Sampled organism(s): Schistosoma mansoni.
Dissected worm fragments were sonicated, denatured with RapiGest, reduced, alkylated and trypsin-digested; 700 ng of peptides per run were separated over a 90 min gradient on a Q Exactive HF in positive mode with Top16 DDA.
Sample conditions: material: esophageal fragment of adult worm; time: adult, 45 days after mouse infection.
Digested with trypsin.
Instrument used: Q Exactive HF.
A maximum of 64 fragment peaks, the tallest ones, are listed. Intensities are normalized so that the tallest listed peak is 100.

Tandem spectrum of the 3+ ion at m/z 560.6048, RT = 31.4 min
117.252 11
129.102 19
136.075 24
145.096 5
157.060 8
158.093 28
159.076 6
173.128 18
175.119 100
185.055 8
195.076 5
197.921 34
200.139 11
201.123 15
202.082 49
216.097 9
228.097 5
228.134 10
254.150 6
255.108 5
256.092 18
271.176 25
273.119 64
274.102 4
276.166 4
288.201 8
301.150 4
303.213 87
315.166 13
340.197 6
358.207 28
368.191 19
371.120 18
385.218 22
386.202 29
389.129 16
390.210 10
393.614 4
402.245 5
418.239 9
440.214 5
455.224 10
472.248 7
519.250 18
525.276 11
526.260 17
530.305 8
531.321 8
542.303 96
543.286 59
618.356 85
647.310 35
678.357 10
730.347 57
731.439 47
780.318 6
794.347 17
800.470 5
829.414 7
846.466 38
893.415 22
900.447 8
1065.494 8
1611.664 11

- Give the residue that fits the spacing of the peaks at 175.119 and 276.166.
  Gap: 101.047 | Match: threonine (T) | Residue mass: 101.048

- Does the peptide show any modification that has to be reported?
  Yes. Modification(s): oxidation on M10.

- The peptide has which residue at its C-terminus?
  R (arginine).

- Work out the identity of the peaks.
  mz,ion
175.119,y1 +R
276.166,y2 +T
390.210,y3 +N
519.250,y4 +E
647.310,y5 +Q
794.347,y6 +M[Oxidation]
893.415,y7 +V
1065.494,y9 +TA
202.082,b2 +SN
301.150,b3 +V
158.093,y1-NH3
730.347,y6-CH4SO
829.414,y7-CH4SO
900.447,y8-CH4SO
185.055,b2-NH3
315.166,internal VNT

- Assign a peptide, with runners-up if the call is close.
  SNVNTVTAVM[Oxidation]QENTR - confident